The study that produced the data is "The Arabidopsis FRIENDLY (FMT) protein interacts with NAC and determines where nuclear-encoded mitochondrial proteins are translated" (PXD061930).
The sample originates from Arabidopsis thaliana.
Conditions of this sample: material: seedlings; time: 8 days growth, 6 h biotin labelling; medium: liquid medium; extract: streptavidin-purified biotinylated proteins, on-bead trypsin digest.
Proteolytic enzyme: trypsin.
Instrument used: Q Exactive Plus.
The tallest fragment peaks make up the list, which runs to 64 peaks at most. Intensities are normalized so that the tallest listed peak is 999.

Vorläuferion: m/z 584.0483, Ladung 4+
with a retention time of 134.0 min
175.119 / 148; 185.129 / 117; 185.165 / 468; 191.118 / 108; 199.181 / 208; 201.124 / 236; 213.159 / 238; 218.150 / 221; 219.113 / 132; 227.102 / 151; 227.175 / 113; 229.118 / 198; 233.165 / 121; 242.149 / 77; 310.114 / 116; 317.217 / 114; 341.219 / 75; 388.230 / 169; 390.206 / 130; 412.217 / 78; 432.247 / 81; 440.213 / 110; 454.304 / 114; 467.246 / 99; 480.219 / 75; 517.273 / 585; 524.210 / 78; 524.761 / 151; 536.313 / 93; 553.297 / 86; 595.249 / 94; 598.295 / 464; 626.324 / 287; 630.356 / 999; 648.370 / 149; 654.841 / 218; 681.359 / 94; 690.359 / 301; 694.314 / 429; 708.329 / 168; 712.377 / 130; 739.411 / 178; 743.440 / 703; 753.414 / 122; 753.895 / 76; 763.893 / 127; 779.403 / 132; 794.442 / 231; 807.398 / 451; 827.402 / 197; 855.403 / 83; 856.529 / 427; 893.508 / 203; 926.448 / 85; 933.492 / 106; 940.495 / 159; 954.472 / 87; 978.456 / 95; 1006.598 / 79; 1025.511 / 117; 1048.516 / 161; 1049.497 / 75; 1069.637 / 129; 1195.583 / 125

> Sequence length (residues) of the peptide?
Number of residues: 22.

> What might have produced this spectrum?
- VDGHDLGLFAIFDGHLGHDVAK [almost certain, 99%]

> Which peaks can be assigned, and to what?
201.12 y(2)-NH3; 218.15 y(2); 310.11 internal DGH; 317.22 y(3); 432.25 y(4); 467.25 y(9)++; 524.21 b(5); 524.76 y(10)++; 598.30 y(11)++; 626.32 y(6); 654.84 y(12)++; 681.36 y(13)-H2O++; 690.36 y(13)++; 694.31 b(7); 739.41 y(7); 763.89 y(14)++; 779.40 a(8); 807.40 b(8); 933.49 y(9); 954.47 b(9); 1025.51 b(10); 1048.52 y(10); 1049.50 b(20)-H2O++; 1195.58 y(11)